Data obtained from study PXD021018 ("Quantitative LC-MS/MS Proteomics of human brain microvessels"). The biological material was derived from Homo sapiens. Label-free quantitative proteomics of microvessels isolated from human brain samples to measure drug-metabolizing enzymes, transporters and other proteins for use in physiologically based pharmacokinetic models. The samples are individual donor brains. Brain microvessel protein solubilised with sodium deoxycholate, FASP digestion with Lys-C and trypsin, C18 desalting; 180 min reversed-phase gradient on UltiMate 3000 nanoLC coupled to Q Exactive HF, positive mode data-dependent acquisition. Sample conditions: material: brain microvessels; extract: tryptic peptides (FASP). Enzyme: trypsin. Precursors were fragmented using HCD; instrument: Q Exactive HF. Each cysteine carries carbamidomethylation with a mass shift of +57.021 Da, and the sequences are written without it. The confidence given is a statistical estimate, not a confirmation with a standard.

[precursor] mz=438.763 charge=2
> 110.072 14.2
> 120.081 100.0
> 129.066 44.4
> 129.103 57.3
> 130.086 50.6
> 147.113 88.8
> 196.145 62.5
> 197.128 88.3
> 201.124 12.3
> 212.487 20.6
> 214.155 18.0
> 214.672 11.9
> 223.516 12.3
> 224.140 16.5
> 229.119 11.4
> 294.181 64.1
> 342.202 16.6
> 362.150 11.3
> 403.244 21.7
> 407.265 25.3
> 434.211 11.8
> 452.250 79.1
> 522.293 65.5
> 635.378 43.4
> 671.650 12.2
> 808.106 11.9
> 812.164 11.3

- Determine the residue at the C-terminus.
  Residue: lysine (K).

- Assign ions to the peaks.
  y1 +K (147.113), y2 +F (294.181), y3 +L (407.265), y4 +D (522.293), y5 +I (635.378), y1-H2O (129.103), y1-NH3 (130.086), b2-H2O (224.140), b4-H2O (452.250), a2 (214.155), int. ID-CO (201.124), int. ID (229.119), int. IID (342.202), imm. F (120.081)

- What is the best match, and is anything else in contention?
  QIIDLFK
Assignment confidence: firm

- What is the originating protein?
  Putative phosphatidylinositol 4-kinase alpha-like protein P2 (PI4KAP2, A4QPH2), residues 350 to 356 (shared; other genes: 1).

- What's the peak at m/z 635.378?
  m/z 635.378: y5, the last 5 residues (IDLFK), charge 1+.